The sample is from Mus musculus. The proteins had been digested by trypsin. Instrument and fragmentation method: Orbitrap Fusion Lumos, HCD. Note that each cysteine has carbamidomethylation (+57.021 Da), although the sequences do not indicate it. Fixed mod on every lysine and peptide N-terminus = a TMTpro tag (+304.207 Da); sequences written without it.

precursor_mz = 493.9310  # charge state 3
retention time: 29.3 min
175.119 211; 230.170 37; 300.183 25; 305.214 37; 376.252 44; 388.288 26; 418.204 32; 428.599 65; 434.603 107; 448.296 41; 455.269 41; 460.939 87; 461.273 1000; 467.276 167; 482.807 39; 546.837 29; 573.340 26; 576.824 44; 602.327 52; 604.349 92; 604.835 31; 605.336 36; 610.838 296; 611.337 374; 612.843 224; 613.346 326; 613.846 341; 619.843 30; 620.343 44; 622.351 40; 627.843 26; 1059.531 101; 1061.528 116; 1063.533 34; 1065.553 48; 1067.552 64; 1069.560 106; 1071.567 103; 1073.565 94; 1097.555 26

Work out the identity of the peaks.
175.119: y1 +R | 418.204: y3 +QD | 376.252: b1 +A | 448.296: b3(2+) +SK | 482.807: b4-H3PO4(2+) | 546.837: b5-H3PO4(2+) | 604.349: b6-H3PO4(2+) | 461.273: precursor-H3PO4(3+) | 305.214: intact tag

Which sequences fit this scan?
{"ASKS[+79.9663]QDR": "95%", "AS[+79.9663]KSQDR": "5%"}

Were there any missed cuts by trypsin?
1 skipped, after K3.

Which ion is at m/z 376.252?
Ion b1 is the peak at m/z 376.252: the first residue (A), charge 1+.

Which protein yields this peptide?
Afadin (Afdn, Q9QZQ1), residues 1235 to 1241 (not unique: other genes encoding it, 1).

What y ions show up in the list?
y1 and y3.